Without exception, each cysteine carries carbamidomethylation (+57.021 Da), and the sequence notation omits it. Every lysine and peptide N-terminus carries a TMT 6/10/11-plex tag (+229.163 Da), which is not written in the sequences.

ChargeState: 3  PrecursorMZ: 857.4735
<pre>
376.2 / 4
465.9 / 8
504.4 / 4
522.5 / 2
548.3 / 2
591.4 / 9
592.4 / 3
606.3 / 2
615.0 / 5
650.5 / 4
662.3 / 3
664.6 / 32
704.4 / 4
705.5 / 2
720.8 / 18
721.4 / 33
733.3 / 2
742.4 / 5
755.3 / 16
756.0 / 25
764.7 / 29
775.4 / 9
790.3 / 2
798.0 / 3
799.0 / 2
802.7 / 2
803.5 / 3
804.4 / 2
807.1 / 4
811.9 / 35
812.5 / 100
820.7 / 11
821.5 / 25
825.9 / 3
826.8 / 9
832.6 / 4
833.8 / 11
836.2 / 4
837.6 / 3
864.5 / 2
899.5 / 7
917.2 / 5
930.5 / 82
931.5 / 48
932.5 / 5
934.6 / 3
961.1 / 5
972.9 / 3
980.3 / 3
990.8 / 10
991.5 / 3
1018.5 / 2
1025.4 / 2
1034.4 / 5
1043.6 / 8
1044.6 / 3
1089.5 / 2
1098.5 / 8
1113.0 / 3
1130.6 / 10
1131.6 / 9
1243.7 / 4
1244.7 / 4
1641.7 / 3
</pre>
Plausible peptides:
1. QM(+15.99)HQINSSGVLSLPELSQK | 99%
Modified residues: oxidation on M2
Formula: C105[13C]8H190N28[15N]2O35S
Theoretical neutral mass: 2569.3940 Da
Share of listed intensity explained: 52%
Bonds covered: 9 of 18
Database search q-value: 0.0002
Protein: Centromere protein Q (CENPQ, Q7L2Z9)
Location: 199-217
Organism: Homo sapiens
Residues the ladder does not order: Q1-G9, P14-E15
Assignments: 376.2 = y1, 465.9 = y6++, 504.4 = y2, 522.5 = y7++, 591.4 = y3, 592.4 = y3 M+1, 615.0 = b9++, 664.6 = b10++, 704.4 = y4, 705.5 = y4 M+1, 720.8 = b11++, 742.4 = a4, 755.3 = b12-H2O++, 764.7 = b12++, 811.9 = b13-H2O++, 820.7 = b13++, 930.5 = y6, 931.5 = y6 M+1, 990.8 = b16++, 1043.6 = y7, 1044.6 = y7 M+1, 1130.6 = y8, 1243.7 = y9, 1244.7 = y9 M+1

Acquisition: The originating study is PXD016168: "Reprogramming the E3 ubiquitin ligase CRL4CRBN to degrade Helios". The sample analysed here came from Homo sapiens. The sample: run type: fraction series; strain: Jurkat; material: cells; health: T-cell acute lymphoblastic leukemia cell line; time: 4 hours; tmt channels: vehicle (DMSO) x3, ALV1 1 µM, ALV2 1 µM; fraction: 4. Proteins were proteolysed with trypsin. The instrument in this experiment was Orbitrap Fusion Lumos; ions were fragmented by CID. Fragments were measured at unit resolution, so match them within 0.5 m/z.